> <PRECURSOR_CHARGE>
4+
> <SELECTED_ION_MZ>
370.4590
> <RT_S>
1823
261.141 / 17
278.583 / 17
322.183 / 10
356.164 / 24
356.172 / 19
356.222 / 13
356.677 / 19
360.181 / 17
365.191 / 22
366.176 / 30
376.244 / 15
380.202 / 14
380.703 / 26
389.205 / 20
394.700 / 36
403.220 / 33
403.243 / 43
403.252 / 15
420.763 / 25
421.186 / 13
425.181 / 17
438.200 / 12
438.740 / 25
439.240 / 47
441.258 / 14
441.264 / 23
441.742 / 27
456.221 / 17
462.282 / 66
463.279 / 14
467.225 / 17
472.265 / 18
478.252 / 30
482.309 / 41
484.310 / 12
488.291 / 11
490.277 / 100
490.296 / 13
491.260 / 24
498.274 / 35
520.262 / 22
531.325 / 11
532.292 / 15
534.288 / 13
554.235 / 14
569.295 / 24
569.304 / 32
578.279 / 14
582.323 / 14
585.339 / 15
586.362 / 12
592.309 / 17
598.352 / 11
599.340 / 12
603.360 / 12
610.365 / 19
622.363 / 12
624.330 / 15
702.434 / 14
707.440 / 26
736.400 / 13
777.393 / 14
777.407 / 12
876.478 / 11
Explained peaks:
456.221 → y4+
569.304 → y5+ +I
777.407 → y7+ +AH
389.205 → y7++
876.478 → y8+ +V
438.740 → y8++
403.243 → b3+ +RVF
490.277 → b4+ +S
603.360 → b5+ +I
702.434 → b6+ +V
380.202 → y7-H2O++
472.265 → b4-H2O+
462.282 → a4+
366.176 → int(HID)
Match: RVFSIVAHIDHGK
Reliability: 99%
Other possibilities: n/a
PTMs: none | Calculated mass: 1477.8154 Da | Precursor mass error: -5.7 ppm | Cleavages seen: 6 of 12 | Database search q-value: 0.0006 | Protein match: Elongation factor 2 (NEF87_001175, A0ABY6HN09) | Protein's organism: Candidatus Lokiarchaeum | Precursor neutral mass: 1477.807 Da

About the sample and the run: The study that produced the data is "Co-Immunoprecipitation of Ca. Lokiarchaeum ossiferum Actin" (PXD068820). The material is from Candidatus Lokiarchaeum ossiferum. Sample conditions: material: formaldehyde-crosslinked cell lysate; treatment: IgG beads (control); extract: immunoprecipitation, on-bead digest. The digestion used trypsin. Data were collected on timsTOF HT.